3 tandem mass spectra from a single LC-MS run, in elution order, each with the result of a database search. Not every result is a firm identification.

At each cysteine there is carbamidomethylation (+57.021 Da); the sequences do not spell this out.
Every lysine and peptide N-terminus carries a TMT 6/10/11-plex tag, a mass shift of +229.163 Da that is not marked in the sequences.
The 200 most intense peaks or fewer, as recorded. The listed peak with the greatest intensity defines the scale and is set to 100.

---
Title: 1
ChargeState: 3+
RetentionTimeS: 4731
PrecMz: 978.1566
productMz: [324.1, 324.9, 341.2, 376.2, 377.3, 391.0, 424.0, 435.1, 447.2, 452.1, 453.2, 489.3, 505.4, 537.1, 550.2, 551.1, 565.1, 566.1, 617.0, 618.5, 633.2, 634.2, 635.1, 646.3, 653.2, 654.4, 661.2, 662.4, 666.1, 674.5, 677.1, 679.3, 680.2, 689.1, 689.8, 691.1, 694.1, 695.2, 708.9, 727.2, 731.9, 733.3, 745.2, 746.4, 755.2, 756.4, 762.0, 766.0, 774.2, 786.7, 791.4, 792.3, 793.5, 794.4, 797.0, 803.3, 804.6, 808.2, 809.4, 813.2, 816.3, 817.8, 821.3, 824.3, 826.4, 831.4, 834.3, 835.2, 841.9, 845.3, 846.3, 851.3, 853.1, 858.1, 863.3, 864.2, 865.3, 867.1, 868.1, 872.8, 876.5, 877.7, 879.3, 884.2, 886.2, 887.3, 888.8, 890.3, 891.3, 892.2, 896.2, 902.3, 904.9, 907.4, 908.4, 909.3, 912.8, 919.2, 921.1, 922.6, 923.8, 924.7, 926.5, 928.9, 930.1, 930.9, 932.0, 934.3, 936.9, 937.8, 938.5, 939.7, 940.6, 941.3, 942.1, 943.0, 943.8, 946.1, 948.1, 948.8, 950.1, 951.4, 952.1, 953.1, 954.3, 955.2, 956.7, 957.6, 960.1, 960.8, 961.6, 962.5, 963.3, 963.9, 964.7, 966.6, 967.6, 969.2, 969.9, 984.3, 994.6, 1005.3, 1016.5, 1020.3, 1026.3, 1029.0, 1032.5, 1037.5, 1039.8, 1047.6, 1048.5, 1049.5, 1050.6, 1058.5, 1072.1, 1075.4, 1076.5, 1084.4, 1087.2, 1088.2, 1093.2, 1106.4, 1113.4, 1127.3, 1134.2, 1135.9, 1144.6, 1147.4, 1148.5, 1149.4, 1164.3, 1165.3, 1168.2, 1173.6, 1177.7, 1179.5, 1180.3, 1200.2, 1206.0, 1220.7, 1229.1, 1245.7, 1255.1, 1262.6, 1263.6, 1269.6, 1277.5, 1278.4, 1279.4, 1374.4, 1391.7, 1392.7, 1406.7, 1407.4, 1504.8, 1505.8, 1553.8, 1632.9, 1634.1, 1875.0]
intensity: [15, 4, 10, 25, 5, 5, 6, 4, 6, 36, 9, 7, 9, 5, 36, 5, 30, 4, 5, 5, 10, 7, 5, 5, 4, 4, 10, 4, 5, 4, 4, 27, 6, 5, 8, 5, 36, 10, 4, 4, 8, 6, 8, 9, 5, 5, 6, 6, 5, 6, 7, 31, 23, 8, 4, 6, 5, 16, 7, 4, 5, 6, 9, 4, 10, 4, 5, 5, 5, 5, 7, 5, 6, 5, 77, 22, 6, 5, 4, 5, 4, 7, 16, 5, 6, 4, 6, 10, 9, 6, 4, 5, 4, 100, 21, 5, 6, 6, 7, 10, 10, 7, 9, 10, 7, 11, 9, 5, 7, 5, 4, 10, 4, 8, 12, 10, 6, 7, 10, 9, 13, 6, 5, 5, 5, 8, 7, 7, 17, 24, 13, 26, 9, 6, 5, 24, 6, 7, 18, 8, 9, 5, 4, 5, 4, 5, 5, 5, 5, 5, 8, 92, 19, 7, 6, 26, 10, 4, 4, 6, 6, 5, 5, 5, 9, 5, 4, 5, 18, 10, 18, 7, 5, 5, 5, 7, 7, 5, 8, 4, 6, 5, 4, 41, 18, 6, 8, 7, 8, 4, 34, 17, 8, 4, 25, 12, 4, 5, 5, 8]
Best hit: not identified

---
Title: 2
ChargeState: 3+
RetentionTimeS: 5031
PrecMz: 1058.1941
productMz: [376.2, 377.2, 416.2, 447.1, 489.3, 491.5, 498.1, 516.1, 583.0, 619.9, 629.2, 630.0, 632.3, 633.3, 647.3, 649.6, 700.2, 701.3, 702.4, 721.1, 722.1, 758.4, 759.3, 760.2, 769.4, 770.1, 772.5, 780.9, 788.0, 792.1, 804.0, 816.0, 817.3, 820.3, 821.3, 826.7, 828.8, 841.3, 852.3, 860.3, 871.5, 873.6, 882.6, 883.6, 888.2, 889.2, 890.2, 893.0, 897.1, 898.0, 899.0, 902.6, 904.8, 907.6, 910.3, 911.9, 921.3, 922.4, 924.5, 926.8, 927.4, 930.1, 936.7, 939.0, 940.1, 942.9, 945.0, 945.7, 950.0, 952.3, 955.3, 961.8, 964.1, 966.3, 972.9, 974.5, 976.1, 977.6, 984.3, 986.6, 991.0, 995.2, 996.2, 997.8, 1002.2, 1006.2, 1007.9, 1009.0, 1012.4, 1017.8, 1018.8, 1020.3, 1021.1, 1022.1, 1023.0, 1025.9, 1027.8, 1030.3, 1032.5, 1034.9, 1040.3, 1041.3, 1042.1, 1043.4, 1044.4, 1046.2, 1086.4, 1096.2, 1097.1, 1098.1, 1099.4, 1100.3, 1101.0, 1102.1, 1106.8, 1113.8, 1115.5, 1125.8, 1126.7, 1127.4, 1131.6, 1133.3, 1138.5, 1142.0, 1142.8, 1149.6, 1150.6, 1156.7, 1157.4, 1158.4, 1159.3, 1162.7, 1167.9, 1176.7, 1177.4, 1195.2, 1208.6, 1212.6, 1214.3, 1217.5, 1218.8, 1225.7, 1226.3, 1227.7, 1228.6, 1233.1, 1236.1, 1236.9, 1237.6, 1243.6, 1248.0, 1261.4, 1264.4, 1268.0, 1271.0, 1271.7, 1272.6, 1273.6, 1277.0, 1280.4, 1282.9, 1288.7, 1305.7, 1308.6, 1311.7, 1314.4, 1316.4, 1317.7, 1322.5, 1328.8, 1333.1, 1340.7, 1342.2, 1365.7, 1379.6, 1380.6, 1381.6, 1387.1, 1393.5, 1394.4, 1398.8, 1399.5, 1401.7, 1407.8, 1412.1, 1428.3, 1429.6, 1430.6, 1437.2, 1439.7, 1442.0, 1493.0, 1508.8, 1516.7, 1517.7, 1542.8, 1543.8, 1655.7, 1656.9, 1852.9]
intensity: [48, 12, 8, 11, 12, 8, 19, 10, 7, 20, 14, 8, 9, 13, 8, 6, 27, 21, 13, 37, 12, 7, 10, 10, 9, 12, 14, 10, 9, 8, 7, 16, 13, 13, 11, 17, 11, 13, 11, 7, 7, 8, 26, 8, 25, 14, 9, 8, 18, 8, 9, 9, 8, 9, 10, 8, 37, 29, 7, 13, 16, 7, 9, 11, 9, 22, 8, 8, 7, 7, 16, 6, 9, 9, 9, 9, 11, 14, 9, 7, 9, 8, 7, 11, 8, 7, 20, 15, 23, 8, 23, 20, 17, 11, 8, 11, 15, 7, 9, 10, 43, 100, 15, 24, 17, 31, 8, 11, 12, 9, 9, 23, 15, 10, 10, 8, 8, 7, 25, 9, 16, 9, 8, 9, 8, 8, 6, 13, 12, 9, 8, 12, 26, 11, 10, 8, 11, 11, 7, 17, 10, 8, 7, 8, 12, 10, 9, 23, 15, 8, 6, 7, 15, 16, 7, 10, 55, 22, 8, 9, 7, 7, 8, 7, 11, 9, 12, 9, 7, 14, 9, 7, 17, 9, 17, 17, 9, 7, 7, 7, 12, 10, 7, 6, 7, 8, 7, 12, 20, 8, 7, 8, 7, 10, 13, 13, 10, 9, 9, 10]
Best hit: no peptide assigned

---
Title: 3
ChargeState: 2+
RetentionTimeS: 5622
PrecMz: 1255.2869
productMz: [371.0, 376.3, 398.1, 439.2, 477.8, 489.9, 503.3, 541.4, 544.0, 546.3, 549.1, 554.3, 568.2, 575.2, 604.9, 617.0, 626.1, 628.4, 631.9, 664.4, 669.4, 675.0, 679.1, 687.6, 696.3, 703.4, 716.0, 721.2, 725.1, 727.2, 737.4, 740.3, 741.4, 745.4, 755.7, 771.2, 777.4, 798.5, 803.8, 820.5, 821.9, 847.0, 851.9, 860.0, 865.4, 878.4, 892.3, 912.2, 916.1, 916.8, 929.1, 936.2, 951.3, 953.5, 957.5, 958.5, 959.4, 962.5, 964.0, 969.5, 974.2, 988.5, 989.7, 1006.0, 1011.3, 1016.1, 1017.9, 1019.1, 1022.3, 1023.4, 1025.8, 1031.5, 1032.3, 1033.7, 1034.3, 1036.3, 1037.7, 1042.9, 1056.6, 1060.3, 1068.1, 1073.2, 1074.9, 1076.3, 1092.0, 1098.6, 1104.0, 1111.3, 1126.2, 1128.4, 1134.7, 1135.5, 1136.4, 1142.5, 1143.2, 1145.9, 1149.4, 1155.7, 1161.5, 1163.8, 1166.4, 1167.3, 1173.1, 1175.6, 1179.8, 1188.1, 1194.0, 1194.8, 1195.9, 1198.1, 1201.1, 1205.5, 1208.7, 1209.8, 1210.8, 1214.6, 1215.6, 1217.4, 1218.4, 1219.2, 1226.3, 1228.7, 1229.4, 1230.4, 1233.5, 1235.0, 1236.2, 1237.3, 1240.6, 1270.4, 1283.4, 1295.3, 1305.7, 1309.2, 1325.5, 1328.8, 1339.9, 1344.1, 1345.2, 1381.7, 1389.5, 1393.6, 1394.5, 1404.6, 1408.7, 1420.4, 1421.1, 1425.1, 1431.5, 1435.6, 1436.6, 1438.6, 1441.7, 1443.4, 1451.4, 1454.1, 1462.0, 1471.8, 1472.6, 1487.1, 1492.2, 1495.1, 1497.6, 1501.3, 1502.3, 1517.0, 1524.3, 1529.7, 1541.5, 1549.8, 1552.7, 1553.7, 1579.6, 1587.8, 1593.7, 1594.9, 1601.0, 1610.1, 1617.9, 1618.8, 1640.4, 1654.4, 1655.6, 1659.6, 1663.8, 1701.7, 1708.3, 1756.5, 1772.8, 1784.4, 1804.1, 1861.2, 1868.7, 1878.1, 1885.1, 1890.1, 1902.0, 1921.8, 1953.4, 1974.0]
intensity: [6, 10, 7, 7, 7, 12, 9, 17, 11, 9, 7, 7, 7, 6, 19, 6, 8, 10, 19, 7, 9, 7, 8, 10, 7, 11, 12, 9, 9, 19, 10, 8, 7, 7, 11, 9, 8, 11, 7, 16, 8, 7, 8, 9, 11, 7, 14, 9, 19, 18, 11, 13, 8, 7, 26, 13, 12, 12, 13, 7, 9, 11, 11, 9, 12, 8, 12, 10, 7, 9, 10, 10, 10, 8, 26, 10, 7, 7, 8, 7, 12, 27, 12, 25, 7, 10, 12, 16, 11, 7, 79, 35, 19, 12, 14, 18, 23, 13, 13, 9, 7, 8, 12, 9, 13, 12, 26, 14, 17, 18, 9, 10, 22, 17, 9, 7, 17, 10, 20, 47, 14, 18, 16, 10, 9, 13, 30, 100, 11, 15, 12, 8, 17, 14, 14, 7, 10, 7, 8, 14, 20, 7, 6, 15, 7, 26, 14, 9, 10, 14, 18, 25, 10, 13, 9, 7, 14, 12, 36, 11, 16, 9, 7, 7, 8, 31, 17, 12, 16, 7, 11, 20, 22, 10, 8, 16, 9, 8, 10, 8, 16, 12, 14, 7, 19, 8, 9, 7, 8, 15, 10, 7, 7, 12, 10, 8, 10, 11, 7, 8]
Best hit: not identified

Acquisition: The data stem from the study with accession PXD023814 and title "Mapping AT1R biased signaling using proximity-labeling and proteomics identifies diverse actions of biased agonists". This one is from Homo sapiens. Sample details: material: cells (streptavidin-enriched proximity-labeled proteins); genotype: doxycycline-inducible AT1R-APEX overexpression; extract: biotin-streptavidin enrichment; method: TMT multiplexed labeling, Orbitrap. Proteolysis was carried out with trypsin. Peptide fragmentation: CID. Fragments were measured at unit resolution, so match them within 0.5 m/z.